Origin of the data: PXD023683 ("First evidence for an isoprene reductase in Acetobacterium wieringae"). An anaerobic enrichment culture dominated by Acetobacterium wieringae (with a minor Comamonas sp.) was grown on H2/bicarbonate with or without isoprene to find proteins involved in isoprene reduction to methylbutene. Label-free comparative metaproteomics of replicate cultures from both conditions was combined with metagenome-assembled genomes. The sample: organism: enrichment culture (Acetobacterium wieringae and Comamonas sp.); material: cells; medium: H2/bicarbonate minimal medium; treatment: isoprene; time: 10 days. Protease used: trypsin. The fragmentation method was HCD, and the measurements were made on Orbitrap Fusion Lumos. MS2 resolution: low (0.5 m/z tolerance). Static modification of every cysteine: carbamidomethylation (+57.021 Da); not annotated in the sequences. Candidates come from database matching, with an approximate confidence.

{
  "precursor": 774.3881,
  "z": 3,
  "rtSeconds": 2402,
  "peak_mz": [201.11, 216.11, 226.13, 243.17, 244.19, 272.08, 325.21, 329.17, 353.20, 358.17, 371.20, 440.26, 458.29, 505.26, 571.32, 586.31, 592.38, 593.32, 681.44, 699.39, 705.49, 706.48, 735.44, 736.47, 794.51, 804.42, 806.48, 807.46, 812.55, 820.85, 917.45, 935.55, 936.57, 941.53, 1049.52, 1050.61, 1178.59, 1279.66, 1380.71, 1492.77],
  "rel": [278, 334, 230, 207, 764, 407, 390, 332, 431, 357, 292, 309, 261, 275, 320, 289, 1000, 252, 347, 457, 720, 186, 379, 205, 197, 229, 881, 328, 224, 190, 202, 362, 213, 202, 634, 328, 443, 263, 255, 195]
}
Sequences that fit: {"EAAVSQILETTENETLSFNPK": "high"}
PTMs: none | Chemical formula: C100H161N25O38 | Monoisotopic mass: 2320.1434 Da | Precursor mass error: -0.4 ppm | Matched intensity: 79% | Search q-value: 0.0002 | Observed mass: 2320.142 Da
Peaks accounted for: 592.38: y5 | 806.48: y7 | 244.19: y2 | 705.49: y6 | 1049.52: y9 | 699.39: b7 | 1178.59: y10 | 353.20: b4-H2O or y6²⁺ | 272.08: b3 | 935.55: y8 | 358.17: y3 | 807.46: y7+i | 1050.61: y9+i | 440.26: b5-H2O | 371.20: b4 | 586.31: b6 | 201.11: b2 | 505.26: y4 | 1279.66: y11 | 458.29: b5 | 1380.71: y12 | 593.32: y5+i | 226.13: y2-H2O | 812.55: b8 | 936.57: y8+i | 941.53: b9 | 917.45: y8-H2O | 794.51: b8-H2O | 1492.77: y13-NH3 | 706.48: y6+i